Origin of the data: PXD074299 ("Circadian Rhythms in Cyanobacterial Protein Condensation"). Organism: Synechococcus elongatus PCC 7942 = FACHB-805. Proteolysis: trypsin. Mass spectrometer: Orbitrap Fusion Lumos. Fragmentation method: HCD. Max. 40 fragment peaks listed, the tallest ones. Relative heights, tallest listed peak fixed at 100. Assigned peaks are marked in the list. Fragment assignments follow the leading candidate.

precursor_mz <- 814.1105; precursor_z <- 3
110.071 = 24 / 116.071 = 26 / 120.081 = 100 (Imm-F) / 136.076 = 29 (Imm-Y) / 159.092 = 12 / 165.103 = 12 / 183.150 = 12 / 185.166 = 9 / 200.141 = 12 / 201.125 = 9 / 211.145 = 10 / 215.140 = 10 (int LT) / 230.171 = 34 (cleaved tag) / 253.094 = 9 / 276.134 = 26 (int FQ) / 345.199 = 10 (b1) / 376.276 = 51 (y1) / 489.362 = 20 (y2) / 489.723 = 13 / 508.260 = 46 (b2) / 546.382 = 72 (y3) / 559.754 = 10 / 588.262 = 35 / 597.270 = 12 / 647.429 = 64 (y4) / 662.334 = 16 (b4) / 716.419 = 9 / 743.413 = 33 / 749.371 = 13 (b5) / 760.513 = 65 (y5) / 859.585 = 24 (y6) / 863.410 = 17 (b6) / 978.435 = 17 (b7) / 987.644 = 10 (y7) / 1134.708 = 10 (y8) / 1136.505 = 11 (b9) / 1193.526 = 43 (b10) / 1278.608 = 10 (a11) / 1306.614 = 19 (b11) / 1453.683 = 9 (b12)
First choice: [TMT6plex]-DYPGSNN[Deamidated]GTGLFQVLTGLK[TMT6plex]
Estimated probability: 98%
PTMs: a TMT 6/10/11-plex tag on the N-terminus, deamidation on N7 and a TMT 6/10/11-plex tag on K19 | Formula: C104[13C]8H176N24[15N]2O34 | Monoisotopic mass: 2439.3051 Da | Explained intensity: 74% | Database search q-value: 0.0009